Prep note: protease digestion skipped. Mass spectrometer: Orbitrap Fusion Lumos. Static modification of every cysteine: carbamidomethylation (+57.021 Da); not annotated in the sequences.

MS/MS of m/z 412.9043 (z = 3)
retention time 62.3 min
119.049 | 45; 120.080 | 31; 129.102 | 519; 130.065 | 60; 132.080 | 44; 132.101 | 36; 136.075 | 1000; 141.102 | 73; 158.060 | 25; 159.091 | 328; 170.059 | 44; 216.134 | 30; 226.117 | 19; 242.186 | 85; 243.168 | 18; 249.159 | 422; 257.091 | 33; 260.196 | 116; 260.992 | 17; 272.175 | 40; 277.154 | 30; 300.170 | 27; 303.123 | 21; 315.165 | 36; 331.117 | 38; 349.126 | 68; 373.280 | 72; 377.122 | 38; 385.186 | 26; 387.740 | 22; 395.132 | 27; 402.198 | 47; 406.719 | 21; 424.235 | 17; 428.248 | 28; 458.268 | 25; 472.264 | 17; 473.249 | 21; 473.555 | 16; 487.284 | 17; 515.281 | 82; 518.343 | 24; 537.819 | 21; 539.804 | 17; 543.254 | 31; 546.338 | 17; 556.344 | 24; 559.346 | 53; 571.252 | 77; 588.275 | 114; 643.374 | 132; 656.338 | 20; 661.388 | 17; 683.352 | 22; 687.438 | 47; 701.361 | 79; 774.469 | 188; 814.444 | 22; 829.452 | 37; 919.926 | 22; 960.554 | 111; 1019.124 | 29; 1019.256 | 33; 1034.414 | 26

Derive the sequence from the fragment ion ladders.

Neutral precursor mass: 1235.691 Da, from m/z 412.9043 at charge 3+.

y series, read from the C-terminus, starting from water plus a proton (19.018):
y1 132.101: +113.083 = L/I
y2 260.196: +128.095 = K
y3 373.280: +113.084 = L/I
y(n) 559.346: +186.066 = tentatively W, or A + D, or E + G, order unknown
y(n) 687.438: +128.092 = K
y(n) 774.469: +87.031 = S
y(n) 960.554: +186.085 = W
Between the last y ion and the whole peptide (MH+): 276.14 = tentatively L/I + Y, order unknown

Partial sequence: [gap 276.14]WSK[gap 186.066]LKL. L is written for L/I.

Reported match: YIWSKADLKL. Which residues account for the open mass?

- YI: calculated 276.147, observed 276.14
- AD: calculated 186.064, observed 186.066
Whole peptide: calculated 1235.691 Da, measured 1235.691.

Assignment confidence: 0.99
Fragment matches: 136.075 imm(Y), 249.159 a2, 159.091 imm(W), 774.469 y7, 260.196 y2, 960.554 y8, 242.186 y2-H2O, 373.280 y3, 559.346 y5, 687.438 y6, 402.198 int(SKAD), 272.175 int(IW-CO), 132.101 y1, 315.165 int(KAD), 216.134 int(SK), 277.154 b2, 428.248 int(KADL), 300.170 int(IW), 387.740 y7 2+, 473.249 int(WSKA), 243.168 y2-NH3, 472.264 y8-NH3 2+